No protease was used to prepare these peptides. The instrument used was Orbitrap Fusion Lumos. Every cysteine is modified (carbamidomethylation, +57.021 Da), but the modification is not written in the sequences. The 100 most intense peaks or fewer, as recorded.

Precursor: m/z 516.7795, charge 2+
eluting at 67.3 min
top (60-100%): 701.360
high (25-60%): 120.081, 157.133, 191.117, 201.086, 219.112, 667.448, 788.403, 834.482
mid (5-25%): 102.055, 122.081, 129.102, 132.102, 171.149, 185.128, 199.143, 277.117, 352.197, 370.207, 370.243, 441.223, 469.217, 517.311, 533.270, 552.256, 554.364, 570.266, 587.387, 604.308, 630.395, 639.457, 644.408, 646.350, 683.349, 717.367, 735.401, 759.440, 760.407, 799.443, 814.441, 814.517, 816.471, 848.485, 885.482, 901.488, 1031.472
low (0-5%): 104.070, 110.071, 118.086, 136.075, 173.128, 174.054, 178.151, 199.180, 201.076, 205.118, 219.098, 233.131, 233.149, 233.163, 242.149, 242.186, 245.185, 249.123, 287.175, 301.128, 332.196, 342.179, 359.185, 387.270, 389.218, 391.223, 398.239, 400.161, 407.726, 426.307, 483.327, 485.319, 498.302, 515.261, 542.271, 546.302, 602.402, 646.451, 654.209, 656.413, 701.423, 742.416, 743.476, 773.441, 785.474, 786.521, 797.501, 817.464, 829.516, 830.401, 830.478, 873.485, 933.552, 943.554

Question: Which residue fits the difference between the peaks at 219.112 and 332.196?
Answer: The gap comes to 113.084. The residue that fits is leucine or isoleucine (L/I), residue mass 113.084.

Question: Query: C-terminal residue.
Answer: The residue is leucine or isoleucine (L/I).

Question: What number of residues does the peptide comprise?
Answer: Number of residues: 9.

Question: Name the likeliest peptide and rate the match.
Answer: FALPAYHTL
Match probability: 99%

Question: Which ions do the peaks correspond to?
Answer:
110.07,immonium H
120.08,immonium F
132.10,y1+
136.08,immonium Y
191.12,a2+
219.11,b2+
233.15,y2+
332.20,b3+
342.18,y6-H2O++
352.20,y3-H2O+
370.21,y3+
407.73,y7++
469.22,PAYH internal
515.26,y4-H2O+
533.27,y4+
570.27,PAYHT internal
604.31,y5+
683.35,y6-H2O+
701.36,y6+
814.44,y7+
885.48,y8+
Looks chimeric with: ALIKQLFEA (2+), giving b2+ 185.13, y2+ 219.10, b4+ 426.31, b5+ 554.36, b6+ 667.45, y6+ 735.40, b7+ 814.52, y7+ 848.49, b8+ 943.55